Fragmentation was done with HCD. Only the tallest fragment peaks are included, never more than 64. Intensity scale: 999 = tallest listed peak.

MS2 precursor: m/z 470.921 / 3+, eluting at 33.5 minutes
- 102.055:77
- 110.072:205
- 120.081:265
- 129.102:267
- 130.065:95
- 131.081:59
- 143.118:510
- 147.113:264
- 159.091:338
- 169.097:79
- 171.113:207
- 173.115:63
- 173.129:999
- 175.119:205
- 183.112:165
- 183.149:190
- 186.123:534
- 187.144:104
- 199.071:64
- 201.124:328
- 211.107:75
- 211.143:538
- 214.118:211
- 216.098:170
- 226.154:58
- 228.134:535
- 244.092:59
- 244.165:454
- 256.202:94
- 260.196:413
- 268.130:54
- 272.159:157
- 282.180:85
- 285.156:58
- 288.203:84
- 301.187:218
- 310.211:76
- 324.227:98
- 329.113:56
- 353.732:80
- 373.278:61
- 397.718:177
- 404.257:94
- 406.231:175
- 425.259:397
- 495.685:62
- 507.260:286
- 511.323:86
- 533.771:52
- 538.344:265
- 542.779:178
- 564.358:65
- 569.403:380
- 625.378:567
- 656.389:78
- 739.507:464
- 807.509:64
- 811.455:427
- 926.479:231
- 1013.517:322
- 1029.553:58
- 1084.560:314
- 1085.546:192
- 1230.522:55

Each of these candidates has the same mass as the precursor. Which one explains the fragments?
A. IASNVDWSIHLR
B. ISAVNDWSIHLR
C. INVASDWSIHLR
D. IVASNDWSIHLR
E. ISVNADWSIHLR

It is C, INVASDWSIHLR. b and y ions that find a matching peak: 9 for A, 10 for B, 13 for C, 8 for D and 9 for E.

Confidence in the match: 99%
Fragment assignments: {"110.072": "imm H", "159.091": "imm W", "175.119": "y1", "211.107": "b2-NH3", "228.134": "b2", "285.156": "NVA internal", "288.203": "y2", "397.718": "y6-NH3++", "406.231": "y6++", "425.259": "y3", "507.260": "y8++", "533.771": "y9-H2O++", "538.344": "y4", "542.779": "y9++", "625.378": "y5", "811.455": "y6", "926.479": "y7", "1013.517": "y8", "1084.560": "y9"}